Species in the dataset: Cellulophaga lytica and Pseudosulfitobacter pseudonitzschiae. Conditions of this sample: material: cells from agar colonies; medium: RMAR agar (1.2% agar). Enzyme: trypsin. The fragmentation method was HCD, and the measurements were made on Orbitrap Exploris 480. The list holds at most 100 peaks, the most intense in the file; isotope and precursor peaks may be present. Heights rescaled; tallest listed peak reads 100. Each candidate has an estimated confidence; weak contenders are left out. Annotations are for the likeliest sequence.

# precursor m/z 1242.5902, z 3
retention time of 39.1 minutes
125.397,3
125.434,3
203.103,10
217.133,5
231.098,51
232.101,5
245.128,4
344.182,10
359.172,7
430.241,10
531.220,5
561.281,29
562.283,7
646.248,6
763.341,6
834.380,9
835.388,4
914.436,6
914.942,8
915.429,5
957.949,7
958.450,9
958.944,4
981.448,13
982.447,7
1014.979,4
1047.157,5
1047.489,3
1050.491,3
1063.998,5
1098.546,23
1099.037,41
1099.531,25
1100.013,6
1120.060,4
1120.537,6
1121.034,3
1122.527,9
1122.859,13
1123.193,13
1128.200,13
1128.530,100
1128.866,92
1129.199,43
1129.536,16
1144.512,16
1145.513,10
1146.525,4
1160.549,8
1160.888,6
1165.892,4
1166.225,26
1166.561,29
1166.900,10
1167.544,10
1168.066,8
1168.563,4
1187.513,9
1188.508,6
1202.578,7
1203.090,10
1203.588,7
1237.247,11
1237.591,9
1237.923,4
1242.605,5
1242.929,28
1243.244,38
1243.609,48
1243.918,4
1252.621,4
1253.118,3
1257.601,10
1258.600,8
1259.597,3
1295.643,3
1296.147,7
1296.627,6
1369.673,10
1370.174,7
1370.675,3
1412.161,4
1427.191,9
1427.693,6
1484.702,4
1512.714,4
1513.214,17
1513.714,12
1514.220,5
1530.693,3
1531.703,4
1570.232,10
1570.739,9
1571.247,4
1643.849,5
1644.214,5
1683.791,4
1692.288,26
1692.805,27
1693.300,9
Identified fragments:
* 430.241 = y4
* 561.281 = y5
* 763.341 = y7
* 834.380 = y8
* 981.448 = y9
* 1144.512 = y10
* 1257.601 = y11
* 914.436 = y16++
* 957.949 = y17++
* 1098.546 = y20++
* 1202.578 = y22++
* 1295.643 = y24++
* 1512.714 = y28++
* 1128.200 = y31+++
* 1165.892 = y32+++
* 231.098 = b2
* 344.182 = b3
* 1530.693 = b14
* 203.103 = a2
* 359.172 = int. PFN
* 531.220 = int. PFNGD
* 646.248 = int. PFNGDD
* 232.101 = b2 13C
* 562.283 = y5 13C
* 835.388 = y8 13C
* 914.942 = y16++ 13C
* 958.450 = y17++ 13C
* 958.944 = y17++ 13C2
* 982.447 = y9 13C
* 1145.513 = y10 13C
* 1146.525 = y10 13C2
* 1258.600 = y11 13C
* 1259.597 = y11 13C2
* 1296.147 = y24++ 13C
* 1531.703 = b14 13C
Putative peptide: TELPFNGDDFSVAHPALSPDETKLYFASDMPGTR
Certainty: very strong, 99%
Competing matches: none in contention
PTMs: none
Bond coverage: 15 of 33
From protein: OmpA/MotB domain protein (Celly_0087, F0RFW2)
Protein positions: 272-305
Measured neutral mass: 3724.749 Da
Termini: one end was not made by the enzyme
Residues whose order the peaks leave open: T1-E2, P4-N6, G7-F10, S11-V12, A13-H14, P15-L17, P19-K23, S28-D29, P31-R34